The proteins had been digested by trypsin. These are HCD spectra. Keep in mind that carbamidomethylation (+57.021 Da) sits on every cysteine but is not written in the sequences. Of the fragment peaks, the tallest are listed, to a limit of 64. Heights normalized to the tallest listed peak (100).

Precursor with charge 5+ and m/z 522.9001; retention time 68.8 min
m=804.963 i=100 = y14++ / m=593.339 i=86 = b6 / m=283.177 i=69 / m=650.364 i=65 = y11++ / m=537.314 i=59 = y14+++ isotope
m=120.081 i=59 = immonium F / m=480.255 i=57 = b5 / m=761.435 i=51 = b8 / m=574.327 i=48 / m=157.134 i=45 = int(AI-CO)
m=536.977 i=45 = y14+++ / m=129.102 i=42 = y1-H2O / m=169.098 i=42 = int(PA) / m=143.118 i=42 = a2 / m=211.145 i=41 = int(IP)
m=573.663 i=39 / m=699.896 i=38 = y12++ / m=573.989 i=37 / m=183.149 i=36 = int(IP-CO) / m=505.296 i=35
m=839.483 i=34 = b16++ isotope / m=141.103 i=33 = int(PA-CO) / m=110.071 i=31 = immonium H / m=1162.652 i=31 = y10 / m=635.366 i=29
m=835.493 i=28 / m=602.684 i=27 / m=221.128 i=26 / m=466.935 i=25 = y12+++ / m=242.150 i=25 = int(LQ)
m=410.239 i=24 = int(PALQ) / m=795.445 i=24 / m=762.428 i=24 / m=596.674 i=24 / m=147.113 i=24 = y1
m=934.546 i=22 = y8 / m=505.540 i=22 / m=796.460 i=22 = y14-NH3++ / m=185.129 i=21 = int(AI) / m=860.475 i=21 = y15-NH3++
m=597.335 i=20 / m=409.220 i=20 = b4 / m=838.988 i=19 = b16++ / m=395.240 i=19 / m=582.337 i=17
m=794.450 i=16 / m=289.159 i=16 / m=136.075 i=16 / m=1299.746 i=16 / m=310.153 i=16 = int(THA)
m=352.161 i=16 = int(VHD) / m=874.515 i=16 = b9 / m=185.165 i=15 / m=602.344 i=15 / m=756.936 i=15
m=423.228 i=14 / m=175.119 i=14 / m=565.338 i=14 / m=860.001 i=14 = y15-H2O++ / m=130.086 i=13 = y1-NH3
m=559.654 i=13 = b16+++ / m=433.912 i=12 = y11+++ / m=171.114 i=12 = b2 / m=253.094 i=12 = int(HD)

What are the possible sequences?
AVTHAIPALQPIVHDLFVLRGTNK (prob. 0.90)

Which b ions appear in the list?
b2, b4, b5, b6, b8, b9 and b16.